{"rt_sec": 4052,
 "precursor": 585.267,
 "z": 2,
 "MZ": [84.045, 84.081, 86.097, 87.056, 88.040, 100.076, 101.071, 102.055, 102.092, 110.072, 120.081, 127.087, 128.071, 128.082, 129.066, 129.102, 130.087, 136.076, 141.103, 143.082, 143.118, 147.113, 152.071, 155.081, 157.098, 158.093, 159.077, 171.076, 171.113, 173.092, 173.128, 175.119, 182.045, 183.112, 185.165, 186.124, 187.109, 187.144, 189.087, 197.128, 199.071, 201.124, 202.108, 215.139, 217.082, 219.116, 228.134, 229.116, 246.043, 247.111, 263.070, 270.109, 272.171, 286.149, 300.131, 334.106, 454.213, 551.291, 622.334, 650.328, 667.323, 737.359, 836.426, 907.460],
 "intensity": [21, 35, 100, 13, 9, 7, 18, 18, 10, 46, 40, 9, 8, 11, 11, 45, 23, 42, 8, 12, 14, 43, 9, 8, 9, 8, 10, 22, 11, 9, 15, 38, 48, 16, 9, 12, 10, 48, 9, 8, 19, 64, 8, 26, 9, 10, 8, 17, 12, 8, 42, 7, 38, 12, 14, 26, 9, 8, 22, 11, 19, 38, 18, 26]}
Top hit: DM[Oxidation]AVDAFSAAR
Reliability: 0.99
Modifications: oxidation on M2
Theoretical neutral mass: 1168.5183 Da
Share of listed intensity explained: 23%
Bonds covered: 6 of 10
From protein: Replication factor C subunit 1 (rfc-1, Q18841)
Position in protein: 532-542
Observed mass: 1168.519 Da
Stretches of unproven order: D1-M2, F7-A10
Fragment matches: 88.040 a1; 120.081 immonium F; 158.093 y1-NH3; 175.119 y1; 199.071 b2-CH4SO; 263.070 b2; 270.109 b3-CH4SO; 334.106 b3; 551.291 y5; 622.334 y6; 737.359 y7; 836.426 y8; 907.460 y9

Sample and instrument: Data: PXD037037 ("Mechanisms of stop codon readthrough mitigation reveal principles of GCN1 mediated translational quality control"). Species listed for the study: Caenorhabditis elegans and Homo sapiens. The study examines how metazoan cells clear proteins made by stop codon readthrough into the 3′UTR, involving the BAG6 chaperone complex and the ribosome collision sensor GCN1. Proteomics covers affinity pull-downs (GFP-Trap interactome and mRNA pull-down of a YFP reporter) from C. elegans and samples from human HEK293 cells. Proteins were cut into peptides with trypsin. Peptides were fragmented with HCD and the spectra were recorded on Q Exactive HF.